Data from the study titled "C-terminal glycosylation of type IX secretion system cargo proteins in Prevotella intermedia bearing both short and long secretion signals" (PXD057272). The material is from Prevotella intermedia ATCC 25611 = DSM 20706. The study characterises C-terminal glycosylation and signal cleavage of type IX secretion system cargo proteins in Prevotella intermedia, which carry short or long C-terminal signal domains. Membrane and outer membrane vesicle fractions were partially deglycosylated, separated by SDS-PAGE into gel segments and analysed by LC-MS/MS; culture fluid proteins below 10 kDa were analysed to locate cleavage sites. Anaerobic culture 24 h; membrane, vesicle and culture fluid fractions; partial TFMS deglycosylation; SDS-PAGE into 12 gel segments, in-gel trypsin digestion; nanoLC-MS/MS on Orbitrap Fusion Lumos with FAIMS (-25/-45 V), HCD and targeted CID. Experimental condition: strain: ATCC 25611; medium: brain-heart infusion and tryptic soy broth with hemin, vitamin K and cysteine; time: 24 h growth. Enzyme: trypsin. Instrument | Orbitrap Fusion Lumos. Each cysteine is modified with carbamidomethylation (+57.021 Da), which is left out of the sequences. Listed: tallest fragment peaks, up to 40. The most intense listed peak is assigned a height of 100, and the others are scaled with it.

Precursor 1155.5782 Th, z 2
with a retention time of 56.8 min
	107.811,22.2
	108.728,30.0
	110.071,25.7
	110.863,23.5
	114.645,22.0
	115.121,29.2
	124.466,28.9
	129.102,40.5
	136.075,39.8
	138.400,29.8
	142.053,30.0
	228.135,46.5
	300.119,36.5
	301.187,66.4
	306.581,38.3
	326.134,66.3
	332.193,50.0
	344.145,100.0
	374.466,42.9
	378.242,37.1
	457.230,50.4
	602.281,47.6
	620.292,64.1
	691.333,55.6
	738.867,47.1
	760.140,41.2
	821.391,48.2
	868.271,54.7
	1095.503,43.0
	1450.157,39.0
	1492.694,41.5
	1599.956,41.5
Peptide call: [Acetyl]-ETAIYAVGTSLVIEDCTINAK
Certainty: tentative, 40%
Measured neutral mass: 2309.142 Da
Peak assignments: 332.193 y3; 821.391 y7; 344.145 b3; 457.230 b4; 620.292 b5; 691.333 b6; 129.102 y1-H2O; 326.134 b3-H2O; 602.281 b5-H2O; 228.135 internal AVG; 136.075 imm Y